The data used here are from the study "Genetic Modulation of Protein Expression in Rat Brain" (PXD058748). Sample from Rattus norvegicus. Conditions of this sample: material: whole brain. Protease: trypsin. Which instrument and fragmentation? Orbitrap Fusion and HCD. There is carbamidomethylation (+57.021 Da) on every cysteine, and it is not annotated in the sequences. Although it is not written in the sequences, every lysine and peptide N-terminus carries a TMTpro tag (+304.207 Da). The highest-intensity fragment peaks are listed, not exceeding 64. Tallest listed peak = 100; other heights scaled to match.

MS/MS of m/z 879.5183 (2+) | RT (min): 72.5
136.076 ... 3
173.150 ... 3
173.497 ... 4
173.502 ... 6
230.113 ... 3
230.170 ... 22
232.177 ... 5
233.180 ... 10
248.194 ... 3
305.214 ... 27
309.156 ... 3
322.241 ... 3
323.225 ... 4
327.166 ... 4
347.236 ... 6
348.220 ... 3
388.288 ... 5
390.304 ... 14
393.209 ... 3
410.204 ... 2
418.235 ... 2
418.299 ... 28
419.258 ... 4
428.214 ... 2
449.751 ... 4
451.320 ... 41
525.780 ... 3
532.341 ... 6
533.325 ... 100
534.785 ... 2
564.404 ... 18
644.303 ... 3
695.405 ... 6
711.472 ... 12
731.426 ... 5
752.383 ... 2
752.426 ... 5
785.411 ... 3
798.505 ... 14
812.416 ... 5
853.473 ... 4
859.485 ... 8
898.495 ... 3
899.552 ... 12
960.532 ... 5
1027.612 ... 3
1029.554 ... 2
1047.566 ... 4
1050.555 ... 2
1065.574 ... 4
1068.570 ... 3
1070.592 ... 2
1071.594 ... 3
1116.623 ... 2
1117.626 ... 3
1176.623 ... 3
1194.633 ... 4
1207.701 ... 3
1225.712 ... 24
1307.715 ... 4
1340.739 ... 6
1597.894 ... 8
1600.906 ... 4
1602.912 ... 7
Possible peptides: {"LDPTQTSFLK": "secure"}
Calculated monoisotopic mass: 1757.0220 Da
Mass error: +0.0 ppm
Explained intensity: 67%
Bond coverage: 8 of 9
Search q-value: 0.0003
Source protein: Protein NDRG2 (Ndrg2, Q8VBU2)
Matched peaks:
230.113 int TQ
305.214 whole tag
309.156 int PTQ-H2O
327.166 int PTQ
390.304 a1
418.299 b1
428.214 int PTQT
451.320 y1
533.325 b2
564.404 y2
711.472 y3
731.426 b4
798.505 y4
859.485 b5
899.552 y5
960.532 b6
1027.612 y6
1029.554 b7-H2O
1047.566 b7
1176.623 b8-H2O
1194.633 b8
1207.701 y8-H2O
1225.712 y8
1307.715 b9
1340.739 y9